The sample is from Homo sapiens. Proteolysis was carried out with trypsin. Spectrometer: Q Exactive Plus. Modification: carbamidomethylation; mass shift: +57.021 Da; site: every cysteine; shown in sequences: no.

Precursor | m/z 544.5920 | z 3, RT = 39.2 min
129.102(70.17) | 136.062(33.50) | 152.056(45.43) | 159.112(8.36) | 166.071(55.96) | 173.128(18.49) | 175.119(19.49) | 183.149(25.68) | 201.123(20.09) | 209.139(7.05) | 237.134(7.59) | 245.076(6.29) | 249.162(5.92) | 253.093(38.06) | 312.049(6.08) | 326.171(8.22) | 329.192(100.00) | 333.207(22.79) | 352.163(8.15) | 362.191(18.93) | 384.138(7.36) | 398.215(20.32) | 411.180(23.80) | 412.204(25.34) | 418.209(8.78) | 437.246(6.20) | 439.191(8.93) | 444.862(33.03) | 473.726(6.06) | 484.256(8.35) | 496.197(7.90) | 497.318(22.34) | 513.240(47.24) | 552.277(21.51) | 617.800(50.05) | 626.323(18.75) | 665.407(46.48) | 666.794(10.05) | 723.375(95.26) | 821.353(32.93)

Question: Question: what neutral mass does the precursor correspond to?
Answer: Multiplying (m/z − 1.00728) by 3 gives a neutral mass of 1630.754 Da.

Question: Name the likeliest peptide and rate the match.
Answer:
#1 LSVHDMKPLDS[Phospho]PGR (near certain)

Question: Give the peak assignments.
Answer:
173.128 a2+
175.119 y1+
201.123 b2+
209.139 VH-CO internal
237.134 VH internal
253.093 HD internal
326.171 PLD internal
329.192 y3+
352.163 VHD internal
362.191 y7-H3PO4++
398.215 y4-H3PO4+
411.180 y7++
437.246 b4+
439.191 SVHD internal
444.862 y11+++
513.240 y5-H3PO4+
552.277 b5+
617.800 y11-H3PO4++
626.323 y6-H3PO4+
666.794 y11++
723.375 y7-H3PO4+
821.353 y7+